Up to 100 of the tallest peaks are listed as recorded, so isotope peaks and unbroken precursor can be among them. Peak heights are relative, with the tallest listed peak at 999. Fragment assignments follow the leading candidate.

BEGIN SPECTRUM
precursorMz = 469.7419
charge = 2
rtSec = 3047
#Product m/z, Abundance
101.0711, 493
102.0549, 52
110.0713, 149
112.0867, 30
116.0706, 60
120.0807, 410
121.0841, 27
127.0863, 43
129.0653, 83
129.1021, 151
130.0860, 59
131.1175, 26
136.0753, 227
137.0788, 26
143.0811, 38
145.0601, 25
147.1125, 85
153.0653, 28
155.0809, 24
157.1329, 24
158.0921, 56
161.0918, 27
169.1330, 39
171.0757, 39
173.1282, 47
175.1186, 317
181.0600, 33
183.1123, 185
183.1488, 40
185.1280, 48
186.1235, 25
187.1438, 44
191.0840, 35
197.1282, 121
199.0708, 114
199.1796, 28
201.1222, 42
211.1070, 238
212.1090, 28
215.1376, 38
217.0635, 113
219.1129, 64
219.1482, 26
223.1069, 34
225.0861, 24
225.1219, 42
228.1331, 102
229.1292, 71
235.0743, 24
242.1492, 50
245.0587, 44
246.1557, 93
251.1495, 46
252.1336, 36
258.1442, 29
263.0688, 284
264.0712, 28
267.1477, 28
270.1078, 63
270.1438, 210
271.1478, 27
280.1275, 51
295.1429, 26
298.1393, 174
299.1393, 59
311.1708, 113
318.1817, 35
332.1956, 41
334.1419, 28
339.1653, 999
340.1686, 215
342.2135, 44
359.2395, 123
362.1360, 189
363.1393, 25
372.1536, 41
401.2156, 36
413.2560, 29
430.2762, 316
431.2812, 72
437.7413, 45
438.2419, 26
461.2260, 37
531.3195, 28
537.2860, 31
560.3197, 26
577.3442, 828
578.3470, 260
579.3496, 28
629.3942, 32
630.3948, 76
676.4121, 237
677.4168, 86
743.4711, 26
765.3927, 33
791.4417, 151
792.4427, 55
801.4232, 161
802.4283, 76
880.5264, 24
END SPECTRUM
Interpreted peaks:
577.34,y5
120.08,imm. F
175.12,y1
430.28,y4
263.07,b2
578.35,y5 M+1
676.41,y6
362.14,b3
298.14,b3-CH4SO
791.44,y7
359.24,y3
199.07,b2-CH4SO
246.16,y2
677.42,y6 M+1
431.28,y4 M+1
229.13,y2-NH3
299.14,b3-CH4SO M+1
158.09,y1-NH3
792.44,y7 M+1
437.74,prec-CH4SO²⁺
342.21,y3-NH3
245.06,b2-H2O
332.20,internal-FAL
461.23,prec-NH3²⁺
318.18,internal-VFA
112.09,imm. R-NH3
334.14,a3
579.35,y5 M+2
264.07,b2 M+1
121.08,imm. F M+1
560.32,y5-NH3
438.24,prec-CH4SO²⁺ M+1
363.14,b3 M+1
235.07,a2
Top hit: M(ox)DVFALAR
Estimated confidence: 0.99
Other possibilities: none found
Modified residues: oxidation on M1 | Formula: C41H67N11O12S | Monoisotopic mass: 937.4691 Da | Mass error: +0.1 ppm | Matched intensity: 44% | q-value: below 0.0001 | Stretches of unproven order: none

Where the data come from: This sample is of Drosophila melanogaster origin. The proteins underwent trypsin digestion. How were the spectra acquired? On Q Exactive, using HCD.